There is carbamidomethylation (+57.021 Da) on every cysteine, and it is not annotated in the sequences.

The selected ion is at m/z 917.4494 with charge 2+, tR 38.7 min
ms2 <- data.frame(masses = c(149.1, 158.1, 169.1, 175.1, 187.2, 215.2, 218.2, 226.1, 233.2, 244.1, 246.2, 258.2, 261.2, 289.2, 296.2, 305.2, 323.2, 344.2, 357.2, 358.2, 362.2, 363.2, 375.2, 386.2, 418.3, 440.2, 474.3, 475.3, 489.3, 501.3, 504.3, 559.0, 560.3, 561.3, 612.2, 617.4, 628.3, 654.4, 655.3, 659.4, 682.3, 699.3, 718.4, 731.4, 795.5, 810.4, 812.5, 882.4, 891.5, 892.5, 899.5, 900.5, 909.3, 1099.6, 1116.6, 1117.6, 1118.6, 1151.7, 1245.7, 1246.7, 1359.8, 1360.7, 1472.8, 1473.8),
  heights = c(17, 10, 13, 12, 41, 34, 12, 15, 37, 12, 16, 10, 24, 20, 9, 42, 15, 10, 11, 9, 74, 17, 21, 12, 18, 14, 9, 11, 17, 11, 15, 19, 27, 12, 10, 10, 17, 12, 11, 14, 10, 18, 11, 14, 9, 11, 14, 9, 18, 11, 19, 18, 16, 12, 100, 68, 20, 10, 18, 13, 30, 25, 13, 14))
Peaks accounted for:
- 218.2: y2 +AK
- 305.2: y3 +S
- 418.3: y4 +L
- 489.3: y5 +A
- 617.4: y6 +Q
- 731.4: y7 +N
- 891.5: y8 +C
- 1116.6: y10 +PQ
- 559.0: y10++
- 1245.7: y11 +E
- 1359.8: y12 +N
- 1472.8: y13 +I
- 810.4: y14++ +M(ox)
- 215.2: b2 +TI
- 362.2: b3 +M(ox)
- 475.3: b4 +I
- 718.4: b6 +NE
- 1099.6: y10-NH3
- 344.2: b3-H2O
- 187.2: a2
- 363.2: b3 isotope
- 892.5: y8 isotope
- 1117.6: y10 isotope
- 1246.7: y11 isotope
- 1360.7: y12 isotope
- 1473.8: y13 isotope
Leading candidate: TIM(ox)INEPQCNQALSAK
Confidence: firm
Elemental formula: C75H128N22O27S2
Precursor error: +4.5 ppm
Backbone bonds with an ion: 12 of 15
Protein: Enoyl-CoA hydratase/isomerase domain-containing protein (Tb11.01.1910, Q383R4)
Position in protein: 258-273
Taxon: Trypanosoma brucei
Order not fixed by the main ion series: T1-I2, P7-Q8, A15-K16

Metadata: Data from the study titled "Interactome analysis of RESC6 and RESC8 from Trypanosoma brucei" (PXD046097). The specimen is from Trypanosoma brucei. Biotin labelling (100 µM, 20 min), mitochondrial isolation, streptavidin bead pulldown, SDS-aided on-bead precipitation and trypsin digestion; nano-LC on a 65 cm CSH C18 column, Orbitrap Fusion Lumos, DDA with HCD and ion trap MS2. Digestion of the proteins employed trypsin. Fragmentation by HCD; spectra measured on Orbitrap Fusion Lumos. The fragment scans are low resolution (about ±0.5 m/z).